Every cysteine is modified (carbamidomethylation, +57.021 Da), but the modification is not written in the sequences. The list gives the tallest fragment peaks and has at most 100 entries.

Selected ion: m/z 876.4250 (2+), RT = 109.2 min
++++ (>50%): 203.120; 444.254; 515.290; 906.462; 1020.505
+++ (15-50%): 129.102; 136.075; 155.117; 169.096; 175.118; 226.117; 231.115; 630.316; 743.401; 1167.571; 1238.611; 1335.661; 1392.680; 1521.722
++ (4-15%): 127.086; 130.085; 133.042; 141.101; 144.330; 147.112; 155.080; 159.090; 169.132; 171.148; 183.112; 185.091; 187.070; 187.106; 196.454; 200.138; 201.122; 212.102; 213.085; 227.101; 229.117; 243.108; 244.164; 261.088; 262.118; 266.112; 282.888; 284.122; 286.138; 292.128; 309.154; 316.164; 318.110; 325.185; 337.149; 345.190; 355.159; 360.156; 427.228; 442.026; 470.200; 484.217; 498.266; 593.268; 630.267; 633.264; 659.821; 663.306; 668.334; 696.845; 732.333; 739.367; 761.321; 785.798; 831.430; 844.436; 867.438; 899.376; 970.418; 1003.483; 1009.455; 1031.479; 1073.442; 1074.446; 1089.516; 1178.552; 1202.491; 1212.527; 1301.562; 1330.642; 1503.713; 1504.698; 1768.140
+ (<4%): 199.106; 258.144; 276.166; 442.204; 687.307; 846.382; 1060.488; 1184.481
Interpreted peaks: 175.118 (y(1)) | 276.166 (y(2)) | 444.254 (y(4)) | 515.290 (y(5)) | 630.316 (y(6)) | 743.401 (y(7)) | 906.462 (y(8)) | 1020.505 (y(9)) | 1167.571 (y(10)) | 1238.611 (y(11)) | 1335.661 (y(12)) | 668.334 (y(12)^2) | 1392.680 (y(13)) | 696.845 (y(13)^2) | 1521.722 (y(14)) | 231.115 (b(2)) | 360.156 (b(3)) | 732.333 (b(7)) | 846.382 (b(8)) | 427.228 (y(4)-NH3) | 498.266 (y(5)-NH3) | 1003.483 (y(9)-NH3) | 659.821 (y(12)-NH3^2) | 1503.713 (y(14)-H2O) | 1504.698 (y(14)-NH3) | 203.120 (a(2)) | 127.086 (GP-CO internal) | 141.101 (PA-CO internal) | 155.080 (GP internal) | 169.096 (PA internal) | 187.070 (EG internal) | 201.122 (LD-CO internal) | 226.117 (GPA internal) | 229.117 (LD internal) | 261.088 (ME internal) | 262.118 (FN internal) | 266.112 (EGP-H2O internal) | 284.122 (EGP internal) | 316.164 (PAF internal) | 318.110 (MEG internal) | 355.159 (EGPA internal) | 593.268 (PAFNY internal) | 136.075 (immonium Y)
Sequences that fit:
#1 VMEGPAFNYLDAPATR - near certain
PTMs: none
Molecular formula: C78H118N20O24S
Mass error: +0.3 ppm
Intensity explained: 70%
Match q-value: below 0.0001
Species: Sparus aurata
Residues whose order the peaks leave open: V1-M2, P13-A14

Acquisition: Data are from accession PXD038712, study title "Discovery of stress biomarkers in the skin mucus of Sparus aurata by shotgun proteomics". The biological source of the sample is Sparus aurata. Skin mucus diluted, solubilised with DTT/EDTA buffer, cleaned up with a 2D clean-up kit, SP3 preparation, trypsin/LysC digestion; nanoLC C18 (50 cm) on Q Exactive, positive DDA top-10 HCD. Experimental condition: material: skin mucus; treatment: repeated net-handling. The protease used was trypsin. The data come from Q Exactive.